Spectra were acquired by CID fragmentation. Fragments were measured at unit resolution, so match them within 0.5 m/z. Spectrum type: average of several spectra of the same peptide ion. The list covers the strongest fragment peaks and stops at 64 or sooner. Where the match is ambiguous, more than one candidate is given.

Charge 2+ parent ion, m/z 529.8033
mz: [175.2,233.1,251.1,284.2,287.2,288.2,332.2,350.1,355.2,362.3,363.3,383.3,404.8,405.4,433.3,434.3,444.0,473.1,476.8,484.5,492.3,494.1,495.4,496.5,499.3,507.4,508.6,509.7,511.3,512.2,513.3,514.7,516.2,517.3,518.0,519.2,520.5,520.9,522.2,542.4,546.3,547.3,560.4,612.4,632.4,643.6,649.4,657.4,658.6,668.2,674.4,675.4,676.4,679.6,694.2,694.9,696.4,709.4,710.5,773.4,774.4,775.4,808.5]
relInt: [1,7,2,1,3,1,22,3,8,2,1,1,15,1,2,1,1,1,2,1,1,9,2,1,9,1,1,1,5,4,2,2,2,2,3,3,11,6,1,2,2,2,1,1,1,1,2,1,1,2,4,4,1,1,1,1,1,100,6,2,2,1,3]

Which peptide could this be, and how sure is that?
YSVPLPQVR (99%)

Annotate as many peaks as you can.
- b2-H2O, 233.1
- b3-H2O, 332.2
- b3, 350.1
- y6++, 355.2
- y7++, 404.8
- y4, 499.3
- precursor-H2O++, 520.5
- y6, 709.4
- y6 iso1, 710.5
- y7, 808.5

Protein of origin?
Ribosome biogenesis protein nsa2 (nsa2, Q9UU79), residues 117 to 125.

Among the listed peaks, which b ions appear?
b3.

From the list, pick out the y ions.
y4, y6 and y7.